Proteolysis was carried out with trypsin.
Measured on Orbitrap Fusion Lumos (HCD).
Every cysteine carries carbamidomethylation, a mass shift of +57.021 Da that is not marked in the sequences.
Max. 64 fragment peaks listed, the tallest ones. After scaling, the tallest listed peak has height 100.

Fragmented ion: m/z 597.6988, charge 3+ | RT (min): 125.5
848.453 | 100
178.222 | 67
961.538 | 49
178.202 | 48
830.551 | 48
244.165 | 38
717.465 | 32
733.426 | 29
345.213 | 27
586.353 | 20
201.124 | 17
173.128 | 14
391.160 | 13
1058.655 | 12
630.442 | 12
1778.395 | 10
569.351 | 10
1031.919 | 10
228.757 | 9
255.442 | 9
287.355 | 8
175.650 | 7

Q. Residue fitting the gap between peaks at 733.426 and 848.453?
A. Peak-to-peak difference 115.027; matches aspartate (D), residue mass 115.027.

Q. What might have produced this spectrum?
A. KKLFLSLLDFQITPK
Confidence: 99%

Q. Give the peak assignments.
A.
244.165: y2
345.213: y3
586.353: y5
733.426: y6
848.453: y7
961.538: y8
630.442: b5
717.465: b6
830.551: b7
1058.655: b9
173.128: int(LS-28)
201.124: int(LS)
391.160: int(DFQ)

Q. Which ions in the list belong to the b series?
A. b5, b6, b7 and b9.

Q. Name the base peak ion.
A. Peak at m/z 848.453, assigned y7: the last 7 residues (DFQITPK), charge 1+.

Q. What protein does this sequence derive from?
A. Cholesteryl ester transfer protein (CETP, F6WSG1), residues 402 to 416; the same sequence is also encoded elsewhere (other genes: 1).